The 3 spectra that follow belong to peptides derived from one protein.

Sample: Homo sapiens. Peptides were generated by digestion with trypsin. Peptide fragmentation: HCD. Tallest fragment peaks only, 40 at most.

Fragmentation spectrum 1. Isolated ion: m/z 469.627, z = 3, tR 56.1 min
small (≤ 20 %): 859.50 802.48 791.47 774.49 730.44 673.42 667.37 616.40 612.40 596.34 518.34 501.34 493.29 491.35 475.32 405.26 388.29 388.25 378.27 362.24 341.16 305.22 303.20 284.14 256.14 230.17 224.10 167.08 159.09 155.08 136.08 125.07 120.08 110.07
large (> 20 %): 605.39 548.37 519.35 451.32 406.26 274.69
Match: [TMTpro]-TLPWGPK[TMTpro] (confident)
Assignments: 519.35 (b(2)), 451.32 (y(1)), 406.26 (b(1)), 274.69 (y(2)^2), 548.37 (y(2)), 605.39 (y(3)), 491.35 (a(2)), 501.34 (b(2)-H2O), 305.22 (intact tag), 284.14 (PW internal), 256.14 (PW-CO internal), 159.09 (W immonium), 155.08 (GP internal), 774.49 (a(4)), 378.27 (a(1)), 791.47 (y(4)), 616.40 (b(3)), 802.48 (b(4)), 303.20 (y(3)^2), 341.16 (PWG internal), 859.50 (b(5))

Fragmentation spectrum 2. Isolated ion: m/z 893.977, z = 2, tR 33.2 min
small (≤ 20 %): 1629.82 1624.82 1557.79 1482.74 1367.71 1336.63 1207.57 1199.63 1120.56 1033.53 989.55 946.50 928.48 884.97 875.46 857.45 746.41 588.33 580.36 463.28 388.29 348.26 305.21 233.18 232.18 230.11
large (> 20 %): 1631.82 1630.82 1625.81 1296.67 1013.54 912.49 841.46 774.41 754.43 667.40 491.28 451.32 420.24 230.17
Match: [TMTpro]-DAPWTASSSEK[TMTpro] (confident)
Assignments: 420.24 (b(1)), 491.28 (b(2)), 451.32 (y(1)), 841.46 (y(5)), 1296.67 (y(9)), 912.49 (y(6)), 1013.54 (y(7)), 774.41 (b(4)), 754.43 (y(4)), 667.40 (y(3)), 463.28 (a(2)), 746.41 (a(4)), 1367.71 (y(10)), 946.50 (b(6)), 305.21 (intact tag), 875.46 (b(5)), 580.36 (y(2)), 1033.53 (b(7)), 588.33 (b(3)), 928.48 (b(6)-H2O), 884.97 (precursor-H2O^2), 857.45 (b(5)-H2O), 1336.63 (b(10)), 1199.63 (y(8)), 1120.56 (b(8))

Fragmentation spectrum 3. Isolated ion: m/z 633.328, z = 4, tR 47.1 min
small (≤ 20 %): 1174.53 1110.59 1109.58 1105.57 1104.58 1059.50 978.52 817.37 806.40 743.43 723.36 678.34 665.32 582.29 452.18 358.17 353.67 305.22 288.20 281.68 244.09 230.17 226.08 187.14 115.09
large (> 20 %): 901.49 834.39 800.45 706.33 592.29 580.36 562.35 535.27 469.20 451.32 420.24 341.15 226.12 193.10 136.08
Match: [TMTpro]-DDGNQPQDQITITGYEK[TMTpro] (confident)
Assignments: 136.08 (Y immonium), 834.39 (b(5)), 451.32 (y(1)), 580.36 (y(2)), 706.33 (b(4)), 592.29 (b(3)), 535.27 (b(2)), 800.45 (y(4)), 469.20 (QPQD internal), 341.15 (PQD internal), 901.49 (y(5)), 420.24 (b(1)), 226.12 (QP internal), 562.35 (y(2)-H2O), 806.40 (a(5)), 743.43 (y(3)), 305.22 (intact tag), 244.09 (QD internal), 582.29 (PQDQI internal), 281.68 (y(2)-H2O^2), 817.37 (b(5)-NH3), 678.34 (a(4)), 1174.53 (b(8)), 1059.50 (b(7))

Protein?
Vigilin (HDLBP, Q00341).

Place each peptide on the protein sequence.
DDGNQPQDQITITGYEK (1092-1108), DAPWTASSSEK (1230-1240), TLPWGPK (1261-1267).

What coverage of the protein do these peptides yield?
Coverage = 35/1268 residues = 3%.